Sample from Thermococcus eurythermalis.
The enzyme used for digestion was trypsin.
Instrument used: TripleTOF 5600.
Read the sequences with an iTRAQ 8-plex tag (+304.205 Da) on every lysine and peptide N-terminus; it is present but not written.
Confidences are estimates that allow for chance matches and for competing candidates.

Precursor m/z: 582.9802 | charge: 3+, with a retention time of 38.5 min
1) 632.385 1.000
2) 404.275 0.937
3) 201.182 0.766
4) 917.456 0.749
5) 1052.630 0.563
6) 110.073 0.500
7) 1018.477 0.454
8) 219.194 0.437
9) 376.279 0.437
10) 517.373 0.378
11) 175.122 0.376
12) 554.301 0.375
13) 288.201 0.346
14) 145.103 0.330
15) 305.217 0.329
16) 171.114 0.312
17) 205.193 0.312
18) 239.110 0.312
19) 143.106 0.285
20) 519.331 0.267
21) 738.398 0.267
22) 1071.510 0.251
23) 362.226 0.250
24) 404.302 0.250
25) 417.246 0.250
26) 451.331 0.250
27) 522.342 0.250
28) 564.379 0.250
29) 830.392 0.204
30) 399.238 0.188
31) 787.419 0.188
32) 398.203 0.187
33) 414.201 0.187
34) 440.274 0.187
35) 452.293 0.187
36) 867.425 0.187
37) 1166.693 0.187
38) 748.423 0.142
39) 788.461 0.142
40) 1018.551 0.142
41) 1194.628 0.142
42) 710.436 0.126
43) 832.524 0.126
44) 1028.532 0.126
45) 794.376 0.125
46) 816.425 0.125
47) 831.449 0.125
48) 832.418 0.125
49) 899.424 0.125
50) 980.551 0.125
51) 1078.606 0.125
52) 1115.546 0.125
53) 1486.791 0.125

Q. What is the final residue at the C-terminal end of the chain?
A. Arginine, written R.

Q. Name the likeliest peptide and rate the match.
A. VLDPTSFEHELR 0.99

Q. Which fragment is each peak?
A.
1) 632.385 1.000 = b3
2) 404.275 0.937 = b1
3) 201.182 0.766 = unknown
4) 917.456 0.749 = y7
5) 1052.630 0.563 = unknown
6) 110.073 0.500 = immonium H
7) 1018.477 0.454 = y8
8) 219.194 0.437 = unknown
9) 376.279 0.437 = a1
10) 517.373 0.378 = b2
11) 175.122 0.376 = y1
12) 554.301 0.375 = y4
13) 288.201 0.346 = y2
14) 145.103 0.330 = unknown
15) 305.217 0.329 = unknown
16) 171.114 0.312 = unknown
17) 205.193 0.312 = unknown
18) 239.110 0.312 = unknown
19) 143.106 0.285 = unknown
20) 519.331 0.267 = unknown
21) 738.398 0.267 = unknown
22) 1071.510 0.251 = unknown
23) 362.226 0.250 = unknown
24) 404.302 0.250 = unknown
25) 417.246 0.250 = y3
26) 451.331 0.250 = unknown
27) 522.342 0.250 = unknown
28) 564.379 0.250 = unknown
29) 830.392 0.204 = y6
30) 399.238 0.188 = y3-H2O
31) 787.419 0.188 = unknown
32) 398.203 0.187 = unknown
33) 414.201 0.187 = unknown
34) 440.274 0.187 = unknown
35) 452.293 0.187 = unknown
36) 867.425 0.187 = unknown
37) 1166.693 0.187 = unknown
38) 748.423 0.142 = unknown
39) 788.461 0.142 = unknown
40) 1018.551 0.142 = unknown
41) 1194.628 0.142 = unknown
42) 710.436 0.126 = unknown
43) 832.524 0.126 = unknown
44) 1028.532 0.126 = unknown
45) 794.376 0.125 = unknown
46) 816.425 0.125 = unknown
47) 831.449 0.125 = unknown
48) 832.418 0.125 = unknown
49) 899.424 0.125 = y7-H2O
50) 980.551 0.125 = unknown
51) 1078.606 0.125 = unknown
52) 1115.546 0.125 = y9
53) 1486.791 0.125 = unknown

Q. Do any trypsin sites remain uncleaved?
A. No missed cleavages.